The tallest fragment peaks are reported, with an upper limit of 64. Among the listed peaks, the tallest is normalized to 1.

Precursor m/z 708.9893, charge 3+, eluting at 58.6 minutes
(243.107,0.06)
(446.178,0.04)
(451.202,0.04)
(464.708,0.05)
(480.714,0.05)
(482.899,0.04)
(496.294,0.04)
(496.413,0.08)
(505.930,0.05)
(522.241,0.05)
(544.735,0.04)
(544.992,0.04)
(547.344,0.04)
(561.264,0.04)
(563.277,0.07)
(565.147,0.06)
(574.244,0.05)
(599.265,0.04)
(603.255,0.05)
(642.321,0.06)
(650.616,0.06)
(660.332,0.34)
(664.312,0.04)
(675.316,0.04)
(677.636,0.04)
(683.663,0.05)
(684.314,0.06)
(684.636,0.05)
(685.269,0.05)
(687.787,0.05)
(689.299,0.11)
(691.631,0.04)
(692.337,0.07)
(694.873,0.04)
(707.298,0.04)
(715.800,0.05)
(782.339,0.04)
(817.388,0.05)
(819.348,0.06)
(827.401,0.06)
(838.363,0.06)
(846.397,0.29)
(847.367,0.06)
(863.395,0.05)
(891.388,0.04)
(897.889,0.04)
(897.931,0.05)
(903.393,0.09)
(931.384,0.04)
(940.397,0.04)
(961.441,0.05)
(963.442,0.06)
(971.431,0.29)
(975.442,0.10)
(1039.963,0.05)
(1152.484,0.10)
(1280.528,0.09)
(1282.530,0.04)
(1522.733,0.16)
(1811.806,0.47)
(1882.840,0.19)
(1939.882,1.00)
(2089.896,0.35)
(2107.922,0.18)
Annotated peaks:
* 563.277 = y4
* 660.332 = y5
* 846.397 = y7
* 975.442 = y8
* 1522.733 = y12
* 1811.806 = y14
* 1882.840 = y15
* 1939.882 = y16
* 243.107 = b3
* 642.321 = y5-H2O
* 817.388 = y13-H2O^2
* 897.889 = y14-NH3^2
* 838.363 = b8-H2O
* 446.178 = int. C[Carbamidomethyl]ER
* 707.298 = int. PFFEGE
Interpretation: GQGAC[Carbamidomethyl]ERPFFEGEPWETK
Confidence: 90%
Alternative assignments: n/a
Calculated monoisotopic mass: 2123.9371 Da
Error: +4.2 ppm
Share of listed intensity explained: 48%
Protein match: Fibulin-1 (LOC116039765, A0A8D0AT71)
Residues: 80-97
Neutral mass: 2123.946 Da

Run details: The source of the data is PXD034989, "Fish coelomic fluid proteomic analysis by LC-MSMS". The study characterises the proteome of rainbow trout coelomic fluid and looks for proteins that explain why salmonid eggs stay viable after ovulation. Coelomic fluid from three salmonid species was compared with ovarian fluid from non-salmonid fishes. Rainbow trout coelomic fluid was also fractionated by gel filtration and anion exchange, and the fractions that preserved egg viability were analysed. The digestion used trypsin. The instrument was timsTOF Pro.